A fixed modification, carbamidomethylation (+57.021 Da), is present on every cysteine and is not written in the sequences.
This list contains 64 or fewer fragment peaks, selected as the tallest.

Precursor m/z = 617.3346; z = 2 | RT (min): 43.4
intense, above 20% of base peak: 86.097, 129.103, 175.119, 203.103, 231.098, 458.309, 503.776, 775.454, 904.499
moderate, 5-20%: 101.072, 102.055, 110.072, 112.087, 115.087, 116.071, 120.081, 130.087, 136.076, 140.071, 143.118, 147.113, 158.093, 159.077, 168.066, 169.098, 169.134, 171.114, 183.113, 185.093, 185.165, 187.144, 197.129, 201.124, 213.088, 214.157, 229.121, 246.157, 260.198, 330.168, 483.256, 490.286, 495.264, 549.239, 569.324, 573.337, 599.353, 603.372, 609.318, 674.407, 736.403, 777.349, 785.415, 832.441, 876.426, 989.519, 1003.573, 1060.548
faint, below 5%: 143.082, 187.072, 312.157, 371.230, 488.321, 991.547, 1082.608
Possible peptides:
- TEVETALTELK - 99%
Mods: none
Explained intensity: 38%
Taxon: Streptomyces peucetius
Measured neutral mass: 1232.655 Da
Residues the ladder does not order: T1-E2, T8-E9
Assignments: y1 at 147.113; y2 at 260.198; y4 at 490.286; y5 at 603.372; y6 at 674.407; y7 at 775.454; y8 at 904.499; y9 at 1003.573; b2 at 231.098; b3 at 330.168; y1-H2O at 129.103; y1-NH3 at 130.087; y3-H2O at 371.230; b2-H2O at 213.088; b3-H2O at 312.157; a2 at 203.103; immonium L/I at 86.097; immonium E at 102.055

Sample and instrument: The sample was taken from Streptomyces peucetius subsp. caesius. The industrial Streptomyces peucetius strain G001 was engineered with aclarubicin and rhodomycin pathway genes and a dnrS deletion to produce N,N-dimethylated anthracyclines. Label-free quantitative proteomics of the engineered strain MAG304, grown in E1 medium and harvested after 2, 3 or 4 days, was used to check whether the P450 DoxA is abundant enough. The digesting enzyme was trypsin. Fragmentation was carried out by HCD, with Q Exactive HF as the instrument.